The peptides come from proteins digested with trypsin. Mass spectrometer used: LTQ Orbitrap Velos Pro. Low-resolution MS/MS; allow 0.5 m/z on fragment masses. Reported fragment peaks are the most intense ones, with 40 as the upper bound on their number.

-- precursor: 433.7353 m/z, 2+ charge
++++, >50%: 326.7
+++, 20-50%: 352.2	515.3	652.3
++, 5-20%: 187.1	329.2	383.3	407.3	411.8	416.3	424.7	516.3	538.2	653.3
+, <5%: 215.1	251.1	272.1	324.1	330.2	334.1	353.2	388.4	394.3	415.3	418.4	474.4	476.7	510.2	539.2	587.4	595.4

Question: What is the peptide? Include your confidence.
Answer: TLHWGPR (confidence 0.99)

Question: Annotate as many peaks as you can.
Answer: y5^2+ = 326.7 | y4 = 515.3 | y5 = 652.3 | b3 = 352.2 | y3 = 329.2 | precursor-H2O^2+ = 424.7 | a2 = 187.1 | y4 13C = 516.3 | y5 13C = 653.3 | b4 = 538.2 | y6^2+ = 383.3 | b2 = 215.1 | a4 = 510.2 | b3-H2O = 334.1 | b3 13C = 353.2 | a3 = 324.1 | b4 13C = 539.2 | y2 = 272.1

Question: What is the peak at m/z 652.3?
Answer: m/z 652.3, ion y5, the last 5 residues (HWGPR), charge 1+.